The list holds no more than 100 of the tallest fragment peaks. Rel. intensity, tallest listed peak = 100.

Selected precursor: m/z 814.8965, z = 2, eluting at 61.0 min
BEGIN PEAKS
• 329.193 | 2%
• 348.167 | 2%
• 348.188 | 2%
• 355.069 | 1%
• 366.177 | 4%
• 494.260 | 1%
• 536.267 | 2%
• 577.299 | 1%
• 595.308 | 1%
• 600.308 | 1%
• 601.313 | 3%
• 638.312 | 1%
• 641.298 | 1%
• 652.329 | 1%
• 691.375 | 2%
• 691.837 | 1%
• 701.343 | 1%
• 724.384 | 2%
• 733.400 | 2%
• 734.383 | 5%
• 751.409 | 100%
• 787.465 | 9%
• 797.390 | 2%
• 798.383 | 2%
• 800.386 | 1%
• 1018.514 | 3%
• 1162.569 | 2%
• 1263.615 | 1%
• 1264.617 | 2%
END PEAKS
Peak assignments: b(3)-H2O (348.167), y(4) (348.188), b(3) (366.177), y(6) (536.267), y(15)-H2O²⁺ (691.837), y(11) (1018.514), y(13) (1162.569), y(14) (1263.615), y(14) 13C (1264.617)
Candidates:
* EVHTGSPAQSVSTSGGK: 90%
Elemental formula: C66H109N21O27; Theoretical neutral mass: 1627.7802 Da; Precursor error: -1.1 ppm; Explained intensity: 12%; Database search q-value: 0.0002; Protein match: Protoporphyrinogen oxidase, putative (CT1898, Q8KB91); Species: Chlorobaculum tepidum; Precursor neutral mass: 1627.778 Da; Order not fixed by the main ion series: E1-H3, G5-S6, P7-V11, S12-T13, S14-K17

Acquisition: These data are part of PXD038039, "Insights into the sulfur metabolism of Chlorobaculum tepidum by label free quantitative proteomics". The sample was taken from Chlorobaculum tepidum TLS. The enzyme used for digestion was trypsin. Fragmentation method: HCD.